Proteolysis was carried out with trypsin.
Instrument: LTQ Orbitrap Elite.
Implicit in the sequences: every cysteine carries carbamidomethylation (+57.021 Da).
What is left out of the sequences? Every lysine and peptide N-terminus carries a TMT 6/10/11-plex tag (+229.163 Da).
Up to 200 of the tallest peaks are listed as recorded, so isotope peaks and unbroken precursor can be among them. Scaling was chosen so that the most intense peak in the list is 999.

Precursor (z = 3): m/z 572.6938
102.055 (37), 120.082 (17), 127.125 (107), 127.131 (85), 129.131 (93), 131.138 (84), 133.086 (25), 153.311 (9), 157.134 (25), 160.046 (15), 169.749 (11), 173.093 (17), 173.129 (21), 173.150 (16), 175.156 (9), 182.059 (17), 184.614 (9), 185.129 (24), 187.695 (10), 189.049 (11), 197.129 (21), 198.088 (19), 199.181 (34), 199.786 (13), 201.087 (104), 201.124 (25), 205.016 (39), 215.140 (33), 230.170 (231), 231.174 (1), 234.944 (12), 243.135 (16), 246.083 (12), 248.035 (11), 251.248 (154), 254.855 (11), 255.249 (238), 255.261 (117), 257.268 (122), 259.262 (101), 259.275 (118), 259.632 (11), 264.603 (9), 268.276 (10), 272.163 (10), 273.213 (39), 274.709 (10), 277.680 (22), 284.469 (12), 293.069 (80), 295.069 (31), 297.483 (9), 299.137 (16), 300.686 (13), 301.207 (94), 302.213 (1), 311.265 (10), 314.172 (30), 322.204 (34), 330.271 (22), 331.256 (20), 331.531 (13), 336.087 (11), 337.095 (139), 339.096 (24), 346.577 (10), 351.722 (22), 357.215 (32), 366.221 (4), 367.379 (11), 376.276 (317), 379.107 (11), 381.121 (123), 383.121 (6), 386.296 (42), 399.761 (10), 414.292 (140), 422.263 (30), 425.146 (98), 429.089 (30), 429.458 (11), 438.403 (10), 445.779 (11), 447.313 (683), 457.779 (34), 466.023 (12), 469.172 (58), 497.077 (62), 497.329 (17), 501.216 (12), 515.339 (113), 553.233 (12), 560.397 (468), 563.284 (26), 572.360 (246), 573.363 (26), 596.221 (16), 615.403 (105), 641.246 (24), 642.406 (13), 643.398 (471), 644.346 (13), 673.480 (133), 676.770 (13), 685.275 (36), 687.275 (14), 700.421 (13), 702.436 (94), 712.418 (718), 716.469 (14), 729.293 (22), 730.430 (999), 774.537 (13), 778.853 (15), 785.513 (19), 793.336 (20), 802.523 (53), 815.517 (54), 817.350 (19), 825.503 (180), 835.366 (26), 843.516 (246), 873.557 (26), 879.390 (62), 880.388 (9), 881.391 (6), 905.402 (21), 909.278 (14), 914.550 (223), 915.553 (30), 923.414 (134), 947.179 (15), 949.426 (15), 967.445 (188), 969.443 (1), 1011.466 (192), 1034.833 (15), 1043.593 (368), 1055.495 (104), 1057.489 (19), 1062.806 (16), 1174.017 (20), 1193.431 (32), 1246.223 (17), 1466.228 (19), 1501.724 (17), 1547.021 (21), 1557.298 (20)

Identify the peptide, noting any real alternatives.
AITGASLAEILAK, confident, 99%

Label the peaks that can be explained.
102.055 (E immonium), 127.125 (reporter), 127.131 (reporter), 129.131 (reporter), 131.138 (reporter), 157.134 (int. LA-CO), 173.093 (int. AE-CO), 173.129 (int. SL-CO), 185.129 (int. LA), 197.129 (int. IT-H2O), 201.087 (int. AE), 201.124 (int. SL), 215.140 (int. IT), 230.170 (intact tag), 231.174 (intact tag M+1), 243.135 (int. EI), 272.163 (int. ITG), 273.213 (a1+), 301.207 (b1+), 302.213 (b1+ M+1), 314.172 (int. LAE), 376.276 (y1+), 386.296 (a2+), 414.292 (b2+), 447.313 (y2+), 497.329 (b3-H2O+), 515.339 (b3+), 560.397 (y3+), 615.403 (a5+), 643.398 (b5+), 673.480 (y4+), 702.436 (a6+), 712.418 (b6-H2O+), 730.430 (b6+), 802.523 (y5+), 815.517 (a7+), 825.503 (b7-H2O+), 843.516 (b7+), 873.557 (y6+), 914.550 (b8+), 915.553 (b8+ M+1), 1043.593 (b9+)

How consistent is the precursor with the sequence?
The calculated m/z comes out at 572.6939, for an error of -0.2 ppm.